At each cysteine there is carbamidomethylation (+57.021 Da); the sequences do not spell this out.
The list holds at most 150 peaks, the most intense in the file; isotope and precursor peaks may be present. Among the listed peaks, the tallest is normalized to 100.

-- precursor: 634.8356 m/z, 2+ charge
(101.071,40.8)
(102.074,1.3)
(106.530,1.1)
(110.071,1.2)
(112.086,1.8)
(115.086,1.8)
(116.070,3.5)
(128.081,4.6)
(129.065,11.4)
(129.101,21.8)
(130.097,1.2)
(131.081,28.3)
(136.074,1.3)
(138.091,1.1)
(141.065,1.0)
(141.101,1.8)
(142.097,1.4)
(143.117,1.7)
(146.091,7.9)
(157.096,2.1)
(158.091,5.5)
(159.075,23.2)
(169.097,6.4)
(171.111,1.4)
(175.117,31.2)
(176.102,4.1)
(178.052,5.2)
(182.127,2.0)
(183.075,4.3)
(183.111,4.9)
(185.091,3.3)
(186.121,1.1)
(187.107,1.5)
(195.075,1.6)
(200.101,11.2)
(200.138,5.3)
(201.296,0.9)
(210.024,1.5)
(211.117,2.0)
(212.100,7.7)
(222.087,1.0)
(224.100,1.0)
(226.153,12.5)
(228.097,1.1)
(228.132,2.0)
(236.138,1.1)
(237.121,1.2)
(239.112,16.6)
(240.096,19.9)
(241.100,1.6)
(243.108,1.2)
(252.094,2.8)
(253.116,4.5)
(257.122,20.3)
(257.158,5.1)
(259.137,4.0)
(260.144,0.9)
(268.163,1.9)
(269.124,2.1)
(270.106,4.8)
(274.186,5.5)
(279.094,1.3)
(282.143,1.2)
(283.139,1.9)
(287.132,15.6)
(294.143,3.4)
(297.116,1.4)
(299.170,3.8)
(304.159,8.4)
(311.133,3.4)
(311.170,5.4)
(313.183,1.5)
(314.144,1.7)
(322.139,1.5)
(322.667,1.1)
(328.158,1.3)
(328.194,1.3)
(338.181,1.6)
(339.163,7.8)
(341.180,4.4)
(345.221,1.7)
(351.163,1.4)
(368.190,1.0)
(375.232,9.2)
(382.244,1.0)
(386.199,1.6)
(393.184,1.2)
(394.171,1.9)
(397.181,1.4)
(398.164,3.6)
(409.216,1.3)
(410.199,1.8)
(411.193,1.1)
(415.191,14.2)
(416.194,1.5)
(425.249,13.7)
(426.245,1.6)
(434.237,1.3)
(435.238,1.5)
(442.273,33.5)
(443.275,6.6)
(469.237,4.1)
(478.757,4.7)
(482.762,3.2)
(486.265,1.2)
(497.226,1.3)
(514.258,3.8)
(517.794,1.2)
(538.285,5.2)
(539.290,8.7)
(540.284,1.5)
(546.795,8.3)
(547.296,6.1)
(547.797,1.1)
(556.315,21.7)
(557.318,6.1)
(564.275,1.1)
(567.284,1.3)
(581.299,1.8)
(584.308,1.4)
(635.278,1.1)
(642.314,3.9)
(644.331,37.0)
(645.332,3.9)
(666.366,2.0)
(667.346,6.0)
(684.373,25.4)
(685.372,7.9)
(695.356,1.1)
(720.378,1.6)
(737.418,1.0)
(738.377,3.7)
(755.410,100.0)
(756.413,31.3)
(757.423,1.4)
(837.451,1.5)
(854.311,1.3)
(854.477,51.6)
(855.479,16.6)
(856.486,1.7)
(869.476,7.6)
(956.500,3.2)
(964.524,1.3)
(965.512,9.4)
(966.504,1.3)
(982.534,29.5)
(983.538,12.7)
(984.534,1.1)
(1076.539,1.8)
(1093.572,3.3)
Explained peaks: 175.117 (y1) | 274.186 (y2) | 345.221 (y3) | 442.273 (y4) | 556.315 (y5) | 684.373 (y6) | 755.410 (y7) | 854.477 (y8) | 982.534 (y9) | 159.075 (b2) | 287.132 (b3) | 415.191 (b4) | 514.258 (b5) | 158.091 (y1-NH3) | 257.158 (y2-NH3) | 328.194 (y3-NH3) | 425.249 (y4-NH3) | 539.290 (y5-NH3) | 667.346 (y6-NH3) | 738.377 (y7-NH3) | 837.451 (y8-NH3) | 965.512 (y9-NH3) | 1093.572 (y10-NH3) | 141.065 (b2-H2O) | 269.124 (b3-H2O) | 270.106 (b3-NH3) | 397.181 (b4-H2O) | 398.164 (b4-NH3) | 567.284 (b6-H2O) | 1076.539 (b11-H2O) | 131.081 (a2) | 259.137 (a3) | 486.265 (a5) | 141.101 (int PA-CO) | 143.117 (int VA-CO) | 169.097 (int PA) | 171.111 (int VA) | 200.101 (int AQ) | 200.138 (int QV-CO) | 212.100 (int NP) | 228.132 (int QV) | 243.108 (int QN) | 257.122 (int QQ) | 268.163 (int PAV) | 283.139 (int NPA) | 299.170 (int QVA) | 314.144 (int AQN) | 328.158 (int AQQ) | 411.193 (int AQNP) | 101.071 (imm Q) | 112.086 (imm R-NH3) | 102.074 (imm Q iso1) | 416.194 (b4 iso1) | 443.275 (y4 iso1) | 557.318 (y5 iso1) | 685.372 (y6 iso1) | 756.413 (y7 iso1) | 757.423 (y7 iso2) | 855.479 (y8 iso1) | 856.486 (y8 iso2) | 983.538 (y9 iso1) | 984.534 (y9 iso2)
Best hit: SAQQVAQNPAVR
P(correct): 99%
Modified residues: none | Formula: C52H89N19O18 | Theoretical neutral mass: 1267.6633 Da | Mass error: -5.2 ppm | Backbone bonds with an ion: 10 of 11 | Measured neutral mass: 1267.657 Da

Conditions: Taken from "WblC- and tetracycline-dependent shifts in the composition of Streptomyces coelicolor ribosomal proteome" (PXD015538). The biological source of the sample is Streptomyces coelicolor A3(2). Sample details: strain: A3(2); material: 70S ribosome fraction; genotype: wblC deletion mutant; treatment: tetracycline; dose: 0.25 µg/ml; time: 2 h. Peptides were produced with trypsin as the protease. The measurements used Q Exactive as the mass spectrometer and HCD for fragmentation.